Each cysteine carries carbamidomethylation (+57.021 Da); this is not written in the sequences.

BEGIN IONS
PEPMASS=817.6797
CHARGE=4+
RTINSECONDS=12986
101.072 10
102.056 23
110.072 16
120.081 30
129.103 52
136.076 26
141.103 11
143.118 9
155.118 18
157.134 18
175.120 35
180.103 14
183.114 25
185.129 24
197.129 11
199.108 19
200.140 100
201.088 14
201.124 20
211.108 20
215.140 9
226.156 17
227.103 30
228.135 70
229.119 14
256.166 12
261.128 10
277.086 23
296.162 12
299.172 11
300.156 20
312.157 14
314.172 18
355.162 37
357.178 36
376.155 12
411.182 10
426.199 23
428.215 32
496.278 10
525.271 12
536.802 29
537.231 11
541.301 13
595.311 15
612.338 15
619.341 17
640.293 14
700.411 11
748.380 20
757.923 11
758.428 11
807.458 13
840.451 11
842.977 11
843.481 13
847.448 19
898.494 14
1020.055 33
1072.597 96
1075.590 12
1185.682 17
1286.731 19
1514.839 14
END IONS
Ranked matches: {"NLEALALDLM[+15.9949]EPEQAVDLTLPKVEAMNKR": "confident"}
Mods: oxidation on M10
Chemical formula: C141H239N37O47S2
Share of listed intensity explained: 81%
Backbone bonds with an ion: 18 of 28
Observed mass: 3266.690 Da
Order not shown by the fragments: N1-L2, L7-D8, L9-E11, P12-Q14, P21-K22, A25-K28
Assigned peaks:
101.072  imm. Q
102.056  imm. E
157.134  internal-AL-CO
175.120  y1
185.129  internal-AL
197.129  internal-LT-H2O
199.108  internal-EP-CO
200.140  a2
201.088  internal-EA
201.124  internal-LD-CO
211.108  b2-NH3
215.140  internal-LT
226.156  internal-PK
227.103  internal-EP
228.135  b2
229.119  internal-LD
256.166  internal-ALA
261.128  internal-LM[+15.9949]
277.086  internal-M[+15.9949]E
296.162  internal-LEA-H2O
299.172  internal-QAV
300.156  internal-ALD
314.172  internal-LEA
355.162  internal-PEQ
357.178  b3
376.155  internal-DLM[+15.9949]
426.199  internal-PEQA
428.215  b4
525.271  internal-PEQAV
536.802  y9++
541.301  b5
595.311  b6-NH3
612.338  b6
619.341  y5
640.293  internal-PEQAVD
700.411  y12++
748.380  y6
757.923  y13++
758.428  y13++ 13C
807.458  y14++
840.451  b8
842.977  y15++
843.481  y15++ 13C
847.448  y7
898.494  y16-NH3++
1020.055  y18++
1072.597  y9
1185.682  y10
1286.731  y11
1514.839  y13

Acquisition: Taxon: Homo sapiens. Conditions of this sample: material: peripheral blood mononuclear cells; treatment: inflammatory stimulation; extract: nuclear proteins; method: Q Exactive LC-MS/MS. Proteolysis: trypsin. MS2 fragmentation method: HCD.